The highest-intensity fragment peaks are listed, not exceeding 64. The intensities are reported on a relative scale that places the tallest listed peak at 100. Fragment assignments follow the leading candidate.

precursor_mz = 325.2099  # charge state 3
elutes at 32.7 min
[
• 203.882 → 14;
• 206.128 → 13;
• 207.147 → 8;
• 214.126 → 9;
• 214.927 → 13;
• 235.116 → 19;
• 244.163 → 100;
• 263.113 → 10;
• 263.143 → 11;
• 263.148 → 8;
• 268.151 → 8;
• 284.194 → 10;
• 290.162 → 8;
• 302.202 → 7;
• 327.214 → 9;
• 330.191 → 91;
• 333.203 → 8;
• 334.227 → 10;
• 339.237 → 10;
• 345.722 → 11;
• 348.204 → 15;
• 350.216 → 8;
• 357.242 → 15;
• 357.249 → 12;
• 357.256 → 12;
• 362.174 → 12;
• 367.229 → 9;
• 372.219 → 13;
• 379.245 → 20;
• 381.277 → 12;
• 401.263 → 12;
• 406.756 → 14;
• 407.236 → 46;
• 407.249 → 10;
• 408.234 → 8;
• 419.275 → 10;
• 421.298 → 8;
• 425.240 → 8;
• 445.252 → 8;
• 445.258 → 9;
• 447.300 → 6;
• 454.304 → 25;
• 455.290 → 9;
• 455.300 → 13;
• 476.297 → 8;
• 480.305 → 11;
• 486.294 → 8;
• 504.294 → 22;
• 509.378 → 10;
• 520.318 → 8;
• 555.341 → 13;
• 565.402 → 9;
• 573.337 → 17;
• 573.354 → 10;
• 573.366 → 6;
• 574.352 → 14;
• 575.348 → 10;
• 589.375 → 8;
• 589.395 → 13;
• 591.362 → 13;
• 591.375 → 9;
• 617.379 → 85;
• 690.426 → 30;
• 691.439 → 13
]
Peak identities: y2 +PK (244.163), y3 +L (357.249), y4 +P (454.304), y5 +H (591.362), y6 +V (690.426), y6^2 (345.722), b3 +LGL (284.194), b5 +VH (520.318), b6 +P (617.379), y3-18 (339.237), HPL internal (348.204), LVH internal (350.216), GLVH internal (407.236), HPLP internal (445.252)
Call: LGLVHPLPK
Est. probability: 95%
PTMs: none | Intensity explained: 38% | Cleavages seen: 5 of 8 | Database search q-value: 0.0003 | Observed mass: 972.608 Da | Order not shown by the fragments: L1-L3, P8-K9

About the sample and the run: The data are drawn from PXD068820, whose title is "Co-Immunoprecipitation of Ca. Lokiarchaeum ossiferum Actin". The sample under study is from Candidatus Lokiarchaeum ossiferum. Recorded for this sample: material: formaldehyde-crosslinked cell lysate; treatment: anti-Lokiactin antibody pull-down; extract: immunoprecipitation, on-bead digest. The proteins were cleaved with trypsin. Note that the instrument was timsTOF HT.